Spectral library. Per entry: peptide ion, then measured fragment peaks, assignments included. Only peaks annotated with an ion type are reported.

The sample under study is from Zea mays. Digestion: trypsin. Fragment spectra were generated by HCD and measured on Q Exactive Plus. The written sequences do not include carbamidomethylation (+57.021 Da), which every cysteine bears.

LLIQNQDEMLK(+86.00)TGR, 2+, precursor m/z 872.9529
101.072	17	imm(Q)
102.056	8	imm(E)
175.120	30	y1
199.181	67	a2
227.177	100	b2
232.141	23	y2
242.151	33	IQ internal
243.110	8	QN internal
340.261	9	b3
355.236	9	LIQ internal
356.199	15	IQN internal
547.285	49	y4
660.373	24	y5
694.320	18	y11-H2O++
694.823	20	y11-H2O++ isotope
791.411	20	y6
920.450	33	y7
1035.480	51	y8
1146.503	11	y9-NH3
1163.539	33	y9
1260.554	11	y10-NH3
1277.586	70	y10
1387.619	13	y11-H2O
1405.642	27	y11
1406.654	29	y11 isotope
1518.721	14	y12
Posterior probability: 0.99

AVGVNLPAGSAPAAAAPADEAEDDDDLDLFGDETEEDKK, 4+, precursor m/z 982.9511
120.082	22	imm(F)
129.103	27	y1-H2O
141.103	24	PA-CO internal
143.119	12	a2
147.114	10	y1
169.098	44	PA internal
171.113	12	b2
228.135	19	b3
240.135	43	APA internal
271.141	9	GVN internal
275.208	28	y2
284.125	27	PAD internal
311.173	30	APAA internal
366.178	11	y6-H2O++
382.210	19	PAAAA internal
390.237	10	y3
413.167	21	PADE internal
484.206	19	PADEA internal
519.284	12	y4
537.306	21	b6-NH3
554.332	47	b6
613.254	15	PADEAE internal
648.323	9	y5
749.374	14	y6
866.480	11	b10
871.034	24	y23+++
878.414	23	y7
919.504	17	b11-H2O
937.517	58	b11
993.441	11	y8
1050.463	61	y9
1105.607	16	b13
1197.532	41	y10
1257.511	10	y22++
1297.036	9	y23-H2O++
1297.541	19	y23-NH3++
1306.037	100	y23++
1310.610	25	y11
1341.566	10	y24++
1425.644	18	y12
1538.744	9	y13
Posterior probability: 0.99

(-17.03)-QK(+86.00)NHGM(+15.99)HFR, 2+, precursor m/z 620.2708
110.072	75	imm(H)
112.088	7	imm(R-NH3)
120.082	9	imm(F)
158.093	6	y1-NH3
175.120	55	y1
305.163	6	y2-NH3
322.189	36	y2
368.687	38	y6-CH4SO++
400.686	26	y6++
459.249	34	y3
542.286	26	y4-CH4SO
599.307	100	y5-CH4SO
606.282	6	y4
663.306	33	y5
736.367	29	y6-CH4SO
800.364	8	y6
850.410	19	y7-CH4SO
Posterior probability: 0.99